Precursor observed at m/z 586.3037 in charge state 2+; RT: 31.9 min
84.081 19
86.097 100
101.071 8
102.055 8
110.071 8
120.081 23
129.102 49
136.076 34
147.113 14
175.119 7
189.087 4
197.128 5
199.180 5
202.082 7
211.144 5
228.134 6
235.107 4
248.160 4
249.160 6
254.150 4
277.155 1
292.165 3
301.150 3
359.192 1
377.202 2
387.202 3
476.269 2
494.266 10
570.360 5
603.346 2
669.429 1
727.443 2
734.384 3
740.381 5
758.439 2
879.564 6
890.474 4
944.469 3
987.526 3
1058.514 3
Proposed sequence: INGFTYVQ[+0.9840]TK (good, 95%)
Monoisotopic mass: 1170.5921 Da
Precursor error: +0.6 ppm
Intensity explained: 69%
Observed mass: 1170.593 Da
Residues whose order the peaks leave open: G3-F4, T5-Y6
Ion assignments:
mz,ion
86.097,imm L/I
129.102,y_1-18
136.076,imm Y
120.081,imm F
84.081,imm K-17
147.113,y_1
228.134,b_2
740.381,y_6
248.160,y_2
944.469,y_8
1058.514,y_9
476.269,y_4
377.202,y_3
359.192,y_3-18

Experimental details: Digested with trypsin. For these measurements the instrument was Q Exactive HF.